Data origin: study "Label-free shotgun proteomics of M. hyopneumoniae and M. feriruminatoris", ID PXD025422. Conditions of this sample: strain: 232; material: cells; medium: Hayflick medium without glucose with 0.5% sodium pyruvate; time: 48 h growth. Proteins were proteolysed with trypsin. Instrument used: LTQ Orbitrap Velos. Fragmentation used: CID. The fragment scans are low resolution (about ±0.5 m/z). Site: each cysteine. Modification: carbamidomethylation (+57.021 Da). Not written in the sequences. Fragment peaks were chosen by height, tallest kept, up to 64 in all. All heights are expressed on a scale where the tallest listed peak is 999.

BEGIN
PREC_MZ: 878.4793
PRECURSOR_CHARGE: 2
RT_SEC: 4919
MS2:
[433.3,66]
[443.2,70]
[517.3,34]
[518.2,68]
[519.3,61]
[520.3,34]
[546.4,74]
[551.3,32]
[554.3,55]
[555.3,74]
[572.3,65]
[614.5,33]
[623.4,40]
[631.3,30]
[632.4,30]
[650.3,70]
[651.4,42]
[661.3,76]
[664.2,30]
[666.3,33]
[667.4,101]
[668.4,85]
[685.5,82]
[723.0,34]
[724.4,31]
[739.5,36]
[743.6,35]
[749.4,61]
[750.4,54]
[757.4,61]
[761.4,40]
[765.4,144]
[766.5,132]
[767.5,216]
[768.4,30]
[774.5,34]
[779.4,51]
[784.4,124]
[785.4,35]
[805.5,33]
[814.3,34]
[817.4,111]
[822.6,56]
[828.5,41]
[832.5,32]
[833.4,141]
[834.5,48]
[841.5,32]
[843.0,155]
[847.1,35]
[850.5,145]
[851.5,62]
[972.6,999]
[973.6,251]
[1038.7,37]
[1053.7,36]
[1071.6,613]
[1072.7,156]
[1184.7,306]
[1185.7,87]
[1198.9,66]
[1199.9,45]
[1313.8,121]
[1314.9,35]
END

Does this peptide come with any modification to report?
No, none.

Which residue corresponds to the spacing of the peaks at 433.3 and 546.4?
The peaks are 113.1 apart, matching leucine or isoleucine (L/I) with residue mass 113.1.

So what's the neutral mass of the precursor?
1754.944 Da [(m/z − 1.00728) × 2].

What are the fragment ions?
m/z 433.3: y4
m/z 546.4: y5 +I
m/z 661.3: y6 +D
m/z 774.5: y7 +I
m/z 972.6: y9 +TP
m/z 1071.6: y10 +V
m/z 1184.7: y11 +I
m/z 1313.8: y12 +E
m/z 443.2: b4
m/z 572.3: b5 +E
m/z 685.5: b6 +I
m/z 784.4: b7 +V
m/z 757.4: y7-NH3
m/z 1053.7: y10-H2O
m/z 554.3: b5-H2O
m/z 555.3: b5-NH3
m/z 667.4: b6-H2O
m/z 767.5: b7-NH3
m/z 768.4: b7-NH3 iso1
m/z 785.4: b7 iso1
m/z 973.6: y9 iso1
m/z 1072.7: y10 iso1
m/z 1185.7: y11 iso1
m/z 1314.9: y12 iso1

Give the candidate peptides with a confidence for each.
NTNLEIVTPIDITGQK
Confidence: firm, 98%

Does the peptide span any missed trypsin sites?
Missed sites: 0.